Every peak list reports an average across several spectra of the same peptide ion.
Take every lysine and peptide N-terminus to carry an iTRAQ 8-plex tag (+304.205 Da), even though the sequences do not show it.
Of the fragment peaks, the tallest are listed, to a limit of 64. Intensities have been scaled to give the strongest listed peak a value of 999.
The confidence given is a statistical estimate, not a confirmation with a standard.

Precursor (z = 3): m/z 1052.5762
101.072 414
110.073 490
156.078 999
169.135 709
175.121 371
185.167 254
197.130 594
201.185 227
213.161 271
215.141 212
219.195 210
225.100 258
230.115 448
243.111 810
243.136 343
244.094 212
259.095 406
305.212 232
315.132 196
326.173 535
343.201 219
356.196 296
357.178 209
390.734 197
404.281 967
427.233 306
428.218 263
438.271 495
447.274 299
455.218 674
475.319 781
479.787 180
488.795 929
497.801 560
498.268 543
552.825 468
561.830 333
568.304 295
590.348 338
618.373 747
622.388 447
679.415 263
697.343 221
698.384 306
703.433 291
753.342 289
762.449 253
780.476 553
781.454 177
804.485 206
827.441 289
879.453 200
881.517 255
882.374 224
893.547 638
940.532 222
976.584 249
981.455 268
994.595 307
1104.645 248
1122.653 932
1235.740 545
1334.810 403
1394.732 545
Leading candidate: VAFGTLTQLVLENAPVEEIETVAALSH
Confidence: 99%
Modified residues: only the fixed ones
Bond coverage: 18 of 26
Protein's organism: Escherichia coli
Stretches of unproven order: T5-L6, L11-A14, P15-E18, T21-V22
Peaks accounted for:
101.072 → Q immonium
110.073 → H immonium
156.078 → y1
169.135 → internal PV-CO
185.167 → internal LV-CO
197.130 → internal PV
213.161 → internal LV
215.141 → internal TL
225.100 → y2-H2O
230.115 → internal TQ
243.111 → y2
243.136 → internal LE
244.094 → internal EN
259.095 → internal EE
305.212 → intact tag
315.132 → internal ENA
326.173 → internal PVE
343.201 → internal LTQ
356.196 → y3
357.178 → internal LEN
404.281 → b1
427.233 → y4
428.218 → internal LENA
455.218 → internal PVEE
475.319 → b2
498.268 → y5
568.304 → internal PVEEI
622.388 → b3
679.415 → b4
697.343 → internal PVEEIE
698.384 → y7
762.449 → b5-H2O
827.441 → y8
893.547 → b6
940.532 → y9
976.584 → b7-H2O
994.595 → b7
1104.645 → b8-H2O
1122.653 → b8
1235.740 → b9
1334.810 → b10
1394.732 → y13

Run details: The sample originates from Escherichia coli. Fragmented using HCD.